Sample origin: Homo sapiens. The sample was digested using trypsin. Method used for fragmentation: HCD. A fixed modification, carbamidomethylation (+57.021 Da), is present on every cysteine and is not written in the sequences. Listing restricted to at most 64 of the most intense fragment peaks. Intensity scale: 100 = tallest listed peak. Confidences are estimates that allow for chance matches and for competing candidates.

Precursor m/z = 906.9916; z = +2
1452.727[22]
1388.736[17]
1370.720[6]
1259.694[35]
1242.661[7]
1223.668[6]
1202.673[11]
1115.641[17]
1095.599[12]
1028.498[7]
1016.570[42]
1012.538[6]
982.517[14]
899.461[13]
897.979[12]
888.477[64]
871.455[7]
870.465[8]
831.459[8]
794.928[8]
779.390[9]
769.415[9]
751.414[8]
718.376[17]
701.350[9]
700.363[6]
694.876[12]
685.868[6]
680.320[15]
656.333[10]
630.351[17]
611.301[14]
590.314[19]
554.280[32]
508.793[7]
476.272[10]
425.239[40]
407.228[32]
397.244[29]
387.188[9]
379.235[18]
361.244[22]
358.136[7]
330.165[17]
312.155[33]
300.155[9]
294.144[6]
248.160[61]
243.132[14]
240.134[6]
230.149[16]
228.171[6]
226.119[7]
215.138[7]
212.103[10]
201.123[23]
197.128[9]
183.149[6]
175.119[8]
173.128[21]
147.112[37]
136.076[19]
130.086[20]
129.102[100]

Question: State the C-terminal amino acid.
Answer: Lysine, written K.

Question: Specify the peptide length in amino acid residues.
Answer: 17 residues in total.

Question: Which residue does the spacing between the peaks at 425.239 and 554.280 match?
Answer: Taking the difference yields 129.041, in agreement with glutamate (E), residue mass 129.043.

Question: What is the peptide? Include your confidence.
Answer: [Gln->pyro-Glu]-QISLEGSVKGIQNDLTK - 0.99

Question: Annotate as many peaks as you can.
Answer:
  129.102 y1-H2O
  130.086 y1-NH3
  147.112 y1
  173.128 int. IS-CO
  197.128 a2
  201.123 int. IS
  215.138 int. LT
  228.171 int. VK
  230.149 y2-H2O
  243.132 int. LE
  248.160 y2
  294.144 b3-H2O
  300.155 int. LEG
  312.155 b3
  330.165 int. SLE
  358.136 int. QND
  361.244 y3
  387.188 int. SLEG
  397.244 a4
  407.228 b4-H2O
  425.239 b4
  476.272 y4
  508.793 y9²⁺
  554.280 b5
  590.314 y5
  611.301 b6
  630.351 y12²⁺
  680.320 b7-H2O
  685.868 y13-H2O²⁺
  694.876 y13²⁺
  700.363 y6-H2O
  701.350 y6-NH3
  718.376 y6
  751.414 y14²⁺
  779.390 b8-H2O
  794.928 y15²⁺
  831.459 y7
  870.465 y8-H2O
  871.455 y8-NH3
  888.477 y8
  897.979 precursor-H2O²⁺
  982.517 b10
  1016.570 y9
  1095.599 b11
  1115.641 y10
  1202.673 y11
  1223.668 b12
  1242.661 y12-NH3
  1259.694 y12
  1370.720 y13-H2O
  1388.736 y13
  1452.727 b14

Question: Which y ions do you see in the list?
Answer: y1, y2, y3, y4, y5, y6, y7, y8, y9, y10, y11, y12, y13, y14 and y15.